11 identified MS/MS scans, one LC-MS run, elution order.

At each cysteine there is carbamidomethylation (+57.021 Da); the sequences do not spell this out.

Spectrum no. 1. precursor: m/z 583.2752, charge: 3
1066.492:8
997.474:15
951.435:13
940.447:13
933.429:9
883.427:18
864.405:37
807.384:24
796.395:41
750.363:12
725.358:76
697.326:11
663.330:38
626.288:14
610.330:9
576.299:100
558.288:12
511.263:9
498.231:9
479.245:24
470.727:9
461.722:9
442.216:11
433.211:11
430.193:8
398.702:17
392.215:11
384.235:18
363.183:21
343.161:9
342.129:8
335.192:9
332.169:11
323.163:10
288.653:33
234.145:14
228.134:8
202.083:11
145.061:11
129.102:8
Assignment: VQRPEDASGGSSPSGTSK isolated at M+1
Probability correct: 90%
Taxon: Homo sapiens
Peak labels: 234.145: y2, 335.192: y3, 392.215: y4, 479.245: y5, 576.299: y6, 288.653: y6^2, 663.330: y7, 332.169: y7^2, 750.363: y8, 807.384: y9, 864.405: y10, 951.435: y11, 228.134: b2, 384.235: b3, 610.330: b5, 725.358: b6, 363.183: b6^2, 796.395: b7, 398.702: b7^2, 883.427: b8, 442.216: b8^2, 940.447: b9, 470.727: b9^2, 997.474: b10, 129.102: y1-H2O, 558.288: y6-H2O, 323.163: y7-H2O^2, 933.429: y11-H2O, 433.211: b8-H2O^2, 461.722: b9-H2O^2, 1066.492: b11-H2O, 626.288: b13-NH3^2, 145.061: internal SG, 202.083: internal SGG, 342.129: internal PED, 343.161: internal PSGT, 430.193: internal PSGTS, 498.231: internal RPED, 511.263: internal QRPE

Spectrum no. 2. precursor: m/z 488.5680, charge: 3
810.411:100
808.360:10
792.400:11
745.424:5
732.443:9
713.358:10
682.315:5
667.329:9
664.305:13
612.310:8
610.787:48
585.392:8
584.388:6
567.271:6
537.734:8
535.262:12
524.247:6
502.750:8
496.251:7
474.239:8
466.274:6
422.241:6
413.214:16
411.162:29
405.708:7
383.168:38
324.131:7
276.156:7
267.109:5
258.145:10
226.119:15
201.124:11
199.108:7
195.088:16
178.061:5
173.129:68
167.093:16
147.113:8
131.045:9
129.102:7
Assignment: [Carbamyl]-SLSEGHPTAQHEK
Probability correct: 99%
Taxon: Homo sapiens
Peak labels: 147.113: y1, 276.156: y2, 413.214: y3, 612.310: y5, 713.358: y6, 810.411: y7, 405.708: y7^2, 474.239: y8^2, 502.750: y9^2, 567.271: y10^2, 610.787: y11^2, 667.329: y12^2, 131.045: b1, 129.102: y1-H2O, 258.145: y2-H2O, 524.247: y4-NH3, 792.400: y7-H2O, 226.119: b2-H2O, 167.093: internal GH-CO, 173.129: internal LS-CO, 195.088: internal GH, 199.108: internal PT, 201.124: internal LS, 267.109: internal HE, 324.131: internal EGH, 411.162: internal SEGH, 535.262: internal PTAQH, 664.305: internal PTAQHE

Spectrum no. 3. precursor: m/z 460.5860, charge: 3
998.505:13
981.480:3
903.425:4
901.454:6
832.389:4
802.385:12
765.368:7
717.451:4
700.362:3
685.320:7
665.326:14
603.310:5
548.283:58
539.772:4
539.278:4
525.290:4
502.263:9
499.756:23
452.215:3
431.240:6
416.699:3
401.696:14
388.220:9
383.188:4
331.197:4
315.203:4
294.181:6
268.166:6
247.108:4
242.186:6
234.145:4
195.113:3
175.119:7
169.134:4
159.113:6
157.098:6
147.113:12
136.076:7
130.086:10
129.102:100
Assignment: [Carbamyl]-LKPPVHYNGPSK
Probability correct: 99%
Taxon: Homo sapiens
Peak labels: 147.113: y1, 234.145: y2, 331.197: y3, 388.220: y4, 502.263: y5, 665.326: y6, 802.385: y7, 401.696: y7^2, 901.454: y8, 998.505: y9, 499.756: y9^2, 548.283: y10^2, 157.098: b1, 130.086: y1-NH3, 981.480: y9-NH3, 539.278: y10-H2O^2, 539.772: y10-NH3^2, 268.166: b2-NH3, 129.102: a1, 195.113: internal PP, 294.181: internal PPV, 431.240: internal PPVH, 136.076: immonium Y

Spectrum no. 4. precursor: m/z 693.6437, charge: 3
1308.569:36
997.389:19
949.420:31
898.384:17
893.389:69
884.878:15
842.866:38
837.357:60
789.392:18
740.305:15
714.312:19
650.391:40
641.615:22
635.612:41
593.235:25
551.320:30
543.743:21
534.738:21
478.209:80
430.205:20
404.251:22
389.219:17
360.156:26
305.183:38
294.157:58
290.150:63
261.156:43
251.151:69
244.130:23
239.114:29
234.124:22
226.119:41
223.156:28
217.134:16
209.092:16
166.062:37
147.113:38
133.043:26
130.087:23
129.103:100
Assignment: [Carbamyl]-IHTGDRPYVCPFDGCNK
Probability correct: 99%
Taxon: Homo sapiens
Peak labels: 147.113: y1, 261.156: y2, 478.209: y4, 593.235: y5, 740.305: y6, 837.357: y7, 997.389: y8, 842.866: y14^2, 893.389: y15^2, 641.615: y16^3, 294.157: b2, 130.087: y1-NH3, 244.130: y2-NH3, 884.878: y15-NH3^2, 129.103: a1, 239.114: internal HT, 360.156: internal PFD, 430.205: internal TGDR, 133.043: immonium C(cam)

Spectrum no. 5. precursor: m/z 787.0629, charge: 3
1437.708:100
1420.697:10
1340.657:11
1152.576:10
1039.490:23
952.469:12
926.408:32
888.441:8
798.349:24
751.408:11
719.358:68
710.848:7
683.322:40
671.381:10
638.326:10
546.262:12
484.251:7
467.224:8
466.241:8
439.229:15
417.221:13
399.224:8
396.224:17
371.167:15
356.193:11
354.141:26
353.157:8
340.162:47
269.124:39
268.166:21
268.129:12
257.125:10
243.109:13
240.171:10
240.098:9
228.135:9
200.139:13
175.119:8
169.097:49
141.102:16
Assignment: [Carbamyl]-GAPAVQQNIPSTLLQDHENQR
Probability correct: 99%
Taxon: Homo sapiens
Peak labels: 175.119: y1, 417.221: y3, 546.262: y4, 683.322: y5, 798.349: y6, 926.408: y7, 1039.490: y8, 1152.576: y9, 1340.657: y11, 1437.708: y12, 719.358: y12^2, 269.124: b3, 340.162: b4, 439.229: b5, 710.848: y12-NH3^2, 888.441: y15-NH3^2, 952.469: y16-NH3^2, 141.102: internal AP-CO, 169.097: internal AP, 200.139: internal VQ-CO, 228.135: internal VQ, 243.109: internal QN, 257.125: internal QQ, 268.166: internal PAV, 356.193: internal VQQ, 371.167: internal QQN, 396.224: internal PAVQ, 399.224: internal IPST, 484.251: internal QQNI, 638.326: internal PAVQQN

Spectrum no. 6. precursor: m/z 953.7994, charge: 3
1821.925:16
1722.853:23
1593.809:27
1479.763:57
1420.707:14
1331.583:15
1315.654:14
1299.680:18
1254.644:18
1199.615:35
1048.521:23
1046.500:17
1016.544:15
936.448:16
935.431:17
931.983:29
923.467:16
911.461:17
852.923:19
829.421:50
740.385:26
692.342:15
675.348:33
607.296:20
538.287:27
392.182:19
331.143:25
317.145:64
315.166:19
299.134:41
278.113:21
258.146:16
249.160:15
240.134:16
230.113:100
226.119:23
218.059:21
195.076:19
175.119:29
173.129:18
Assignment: TQSLNYGCIVENPQTHEVLHYVEK isolated at M+1
Probability correct: 90%
Taxon: Homo sapiens
Peak labels: 538.287: y4, 675.348: y5, 1016.544: y8, 1254.644: y10, 1479.763: y12, 740.385: y12^2, 1593.809: y13, 1722.853: y14, 1821.925: y15, 911.461: y15^2, 230.113: b2, 317.145: b3, 258.146: y2-H2O, 852.923: y14-H2O^2, 299.134: b3-H2O, 218.059: internal GC, 226.119: internal PQ, 278.113: internal NY, 315.166: internal SLN, 331.143: internal GCI, 392.182: internal YVE, 692.342: internal PQTHEV

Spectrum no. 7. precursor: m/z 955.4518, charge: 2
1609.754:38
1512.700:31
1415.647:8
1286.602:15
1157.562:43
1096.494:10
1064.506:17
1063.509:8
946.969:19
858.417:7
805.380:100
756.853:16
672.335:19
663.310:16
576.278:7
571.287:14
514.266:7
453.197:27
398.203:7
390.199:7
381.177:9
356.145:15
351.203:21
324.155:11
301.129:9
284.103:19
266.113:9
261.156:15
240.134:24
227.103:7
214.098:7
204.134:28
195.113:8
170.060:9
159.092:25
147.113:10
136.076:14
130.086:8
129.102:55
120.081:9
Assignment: [Carbamyl]-EKPPEEPTTWTGYFGK
Probability correct: 99%
Taxon: Homo sapiens
Peak labels: 147.113: y1, 204.134: y2, 351.203: y3, 514.266: y4, 571.287: y5, 672.335: y6, 858.417: y7, 1157.562: y10, 1286.602: y11, 1415.647: y12, 1512.700: y13, 756.853: y13^2, 1609.754: y14, 805.380: y14^2, 398.203: b3, 129.102: y1-H2O, 130.086: y1-NH3, 381.177: b3-NH3, 195.113: internal PP, 227.103: internal PE, 324.155: internal PPE, 356.145: internal PEE, 453.197: internal PPEE, 120.081: immonium F, 136.076: immonium Y, 159.092: immonium W

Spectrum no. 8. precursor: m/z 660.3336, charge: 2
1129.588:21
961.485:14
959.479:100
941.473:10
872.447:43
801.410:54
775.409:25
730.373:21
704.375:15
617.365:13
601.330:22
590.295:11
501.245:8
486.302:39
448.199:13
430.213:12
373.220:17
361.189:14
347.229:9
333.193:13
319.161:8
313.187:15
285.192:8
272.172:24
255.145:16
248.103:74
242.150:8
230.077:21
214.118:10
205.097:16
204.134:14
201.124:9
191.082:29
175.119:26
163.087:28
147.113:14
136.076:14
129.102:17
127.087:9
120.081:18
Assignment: [Carbamyl]-FGLSAAEDITPR
Probability correct: 99%
Taxon: Homo sapiens
Peak labels: 175.119: y1, 272.172: y2, 373.220: y3, 486.302: y4, 601.330: y5, 730.373: y6, 801.410: y7, 872.447: y8, 959.479: y9, 1129.588: y11, 191.082: b1, 248.103: b2, 361.189: b3, 590.295: b6, 255.145: y2-NH3, 941.473: y9-H2O, 430.213: b4-H2O, 501.245: b5-H2O, 163.087: a1, 333.193: a3, 201.124: internal LS, 120.081: immonium F

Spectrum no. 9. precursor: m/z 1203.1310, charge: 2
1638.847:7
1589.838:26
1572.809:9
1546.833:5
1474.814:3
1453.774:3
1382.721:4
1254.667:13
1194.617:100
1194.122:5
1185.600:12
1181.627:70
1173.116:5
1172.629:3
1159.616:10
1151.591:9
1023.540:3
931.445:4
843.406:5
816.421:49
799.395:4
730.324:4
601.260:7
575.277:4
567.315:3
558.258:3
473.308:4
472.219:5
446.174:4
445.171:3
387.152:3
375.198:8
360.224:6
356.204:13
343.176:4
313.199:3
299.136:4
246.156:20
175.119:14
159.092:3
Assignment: [Carbamyl]-VGRPSNIGQAQPIIDQLAEEAR
Probability correct: 99%
Taxon: Homo sapiens
Peak labels: 175.119: y1, 246.156: y2, 375.198: y3, 575.277: y5, 816.421: y7, 931.445: y8, 1254.667: y11, 1382.721: y12, 1453.774: y13, 1638.847: y15, 356.204: b3, 1023.540: b10, 1151.591: b11, 1474.814: b14, 1589.838: b15, 799.395: y7-NH3, 1572.809: b15-NH3, 1194.122: p-H2O^2, 1194.617: p-NH3^2, 299.136: internal PSN, 567.315: internal PIIDQ

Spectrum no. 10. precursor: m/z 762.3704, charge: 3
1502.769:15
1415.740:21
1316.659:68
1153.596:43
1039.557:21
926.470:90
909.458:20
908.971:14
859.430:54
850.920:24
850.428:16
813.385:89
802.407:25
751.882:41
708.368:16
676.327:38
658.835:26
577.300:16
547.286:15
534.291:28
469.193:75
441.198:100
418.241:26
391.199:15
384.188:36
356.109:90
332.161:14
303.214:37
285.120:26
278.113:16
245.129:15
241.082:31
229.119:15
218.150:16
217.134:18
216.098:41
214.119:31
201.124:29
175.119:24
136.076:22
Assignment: [Gln->pyro-Glu]-QEDLVNTSVYNILHEEDRK
Probability correct: 99%
Taxon: Homo sapiens
Peak labels: 303.214: y2, 418.241: y3, 547.286: y4, 676.327: y5, 813.385: y6, 926.470: y7, 1039.557: y8, 1153.596: y9, 577.300: y9^2, 1316.659: y10, 658.835: y10^2, 1415.740: y11, 708.368: y11^2, 1502.769: y12, 751.882: y12^2, 802.407: y13^2, 859.430: y14^2, 908.971: y15^2, 241.082: b2, 356.109: b3, 469.193: b4, 850.428: y14-H2O^2, 850.920: y14-NH3^2, 441.198: a4, 201.124: internal DL-CO, 214.119: internal VN, 216.098: internal NT, 229.119: internal DL, 278.113: internal YN, 391.199: internal YNI, 136.076: immonium Y

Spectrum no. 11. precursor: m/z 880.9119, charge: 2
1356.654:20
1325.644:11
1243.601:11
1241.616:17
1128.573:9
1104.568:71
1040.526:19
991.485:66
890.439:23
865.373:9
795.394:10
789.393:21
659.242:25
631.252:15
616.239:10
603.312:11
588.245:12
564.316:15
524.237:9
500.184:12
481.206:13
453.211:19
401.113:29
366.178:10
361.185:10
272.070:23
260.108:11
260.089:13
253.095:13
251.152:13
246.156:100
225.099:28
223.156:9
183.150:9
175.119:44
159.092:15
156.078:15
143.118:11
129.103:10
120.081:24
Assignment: [Acetyl]-DTFNHLTTWLEDAR
Probability correct: 99%
Taxon: Homo sapiens
Peak labels: 175.119: y1, 246.156: y2, 361.185: y3, 603.312: y5, 789.393: y6, 890.439: y7, 991.485: y8, 1104.568: y9, 1241.616: y10, 223.156: internal HL-CO, 251.152: internal HL, 120.081: immonium F, 159.092: immonium W

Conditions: Derived from Homo sapiens. Recorded for this sample: clinical group: histologically normal; time: adult; material: CD4+ T cells; extract: basic reversed-phase peptide fractionation; method: basic reversed-phase fractionation, LTQ Orbitrap Elite; fraction: 06. Protein cleavage by trypsin. Note that fragmentation was by HCD.